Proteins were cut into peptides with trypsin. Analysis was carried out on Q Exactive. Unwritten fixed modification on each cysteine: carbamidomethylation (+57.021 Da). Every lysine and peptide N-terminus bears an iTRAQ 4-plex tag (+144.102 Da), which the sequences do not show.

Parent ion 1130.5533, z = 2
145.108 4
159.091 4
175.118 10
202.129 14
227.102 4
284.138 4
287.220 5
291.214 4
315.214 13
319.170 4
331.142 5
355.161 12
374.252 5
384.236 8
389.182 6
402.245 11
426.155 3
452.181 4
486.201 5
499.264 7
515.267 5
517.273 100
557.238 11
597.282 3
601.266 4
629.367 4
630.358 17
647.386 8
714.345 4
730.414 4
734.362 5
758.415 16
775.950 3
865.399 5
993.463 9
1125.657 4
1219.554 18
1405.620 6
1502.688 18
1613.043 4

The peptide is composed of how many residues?
A total of 19 residues.

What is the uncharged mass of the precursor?
Taking the proton mass 1.00728 off the m/z and then multiplying by 2 gives 2259.092 Da.

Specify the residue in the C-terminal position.
R = arginine.

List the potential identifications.
GLSDLQPWPEQMAIACGSR
Reliability: 99%

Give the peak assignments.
[(517.273, "b4"), (1502.688, "y13"), (1219.554, "y11"), (630.358, "b5"), (758.415, "b6"), (202.129, "b1"), (315.214, "b2"), (355.161, "PEQ internal"), (557.238, "PEQMA internal"), (402.245, "b3"), (175.118, "y1"), (993.463, "y9"), (384.236, "b3-H2O"), (499.264, "b4-H2O"), (1405.620, "y12"), (287.220, "a2"), (331.142, "QMA internal"), (734.362, "y7"), (486.201, "PEQM internal"), (865.399, "y8"), (374.252, "a3"), (319.170, "y3"), (145.108, "tag ion"), (227.102, "PE internal"), (284.138, "PW internal"), (159.091, "imm W"), (601.266, "y11-H2O 2+")]

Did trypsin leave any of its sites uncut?
Missed sites: 0.

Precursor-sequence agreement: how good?
The m/z calculates to 1130.5522, so the error is +1.0 ppm.

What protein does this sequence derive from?
Dolichyl-phosphate beta-glucosyltransferase (Alg5, Q9DB25), residues 179 to 197.